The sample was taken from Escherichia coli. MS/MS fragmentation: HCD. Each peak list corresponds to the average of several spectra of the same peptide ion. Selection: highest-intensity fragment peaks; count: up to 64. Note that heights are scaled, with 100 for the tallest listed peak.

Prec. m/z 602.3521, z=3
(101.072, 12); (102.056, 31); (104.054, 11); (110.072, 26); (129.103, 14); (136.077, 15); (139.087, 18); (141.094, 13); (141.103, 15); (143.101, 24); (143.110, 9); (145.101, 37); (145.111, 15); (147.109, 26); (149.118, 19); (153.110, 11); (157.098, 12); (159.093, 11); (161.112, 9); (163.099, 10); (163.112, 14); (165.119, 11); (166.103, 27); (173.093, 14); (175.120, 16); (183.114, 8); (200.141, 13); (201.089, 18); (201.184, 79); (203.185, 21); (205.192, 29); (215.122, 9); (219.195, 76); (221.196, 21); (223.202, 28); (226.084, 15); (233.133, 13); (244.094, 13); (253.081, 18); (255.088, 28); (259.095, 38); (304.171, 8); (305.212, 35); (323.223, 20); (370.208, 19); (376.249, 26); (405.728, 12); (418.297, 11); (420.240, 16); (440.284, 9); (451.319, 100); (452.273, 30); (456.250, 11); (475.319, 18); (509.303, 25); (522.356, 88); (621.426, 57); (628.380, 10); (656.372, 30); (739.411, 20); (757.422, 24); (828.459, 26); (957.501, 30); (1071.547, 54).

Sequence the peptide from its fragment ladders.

With a charge of 3+, the precursor at m/z 602.3521 amounts to 1804.034 Da as a neutral molecule.

Beginning at water plus a proton (19.018), read the y ions from the C-terminus:
y1 451.319: +432.301 = K(+304.21)
y2 522.356: +71.037 = A
y3 621.426: +99.070 = V
Whole peptide (MH+) minus the last y ion: 1183.62 = a stretch of undetermined residues

Here is the b series, read from the N-terminus and starting from a proton (1.007):
b2 509.303: +508.296 = tentatively F + G, after taking off the terminal +304.21, order unknown
b3 656.372: +147.069 = F
b4 757.422: +101.050 = T
b5 828.459: +71.037 = A
b6 957.501: +129.042 = E
b7 1071.547: +114.046 = N

Across the two ladders, b 1071.547 to the complement of y 621.426: 113.08 = L/I

Combined: <gap 508.296>FTAENLVAK[iTRAQ8plex]. These steps give only the mass of each gap. Each L may be isoleucine.

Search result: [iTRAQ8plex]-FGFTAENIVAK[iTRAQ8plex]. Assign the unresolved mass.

[iTRAQ8plex]-FG accounts for the 508.296 gap (calc. 508.295).
Calculated mass 1804.034 Da; observed 1804.034 Da.

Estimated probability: 99%
Matched peaks: Imm-E 102.06, whole tag 305.21, y1 451.32, int ENIV 456.25, b2 509.30, y2 522.36, y3 621.43, a3 628.38, b3 656.37, b4-H2O 739.41, b4 757.42, b5 828.46, b6 957.50, b7 1071.55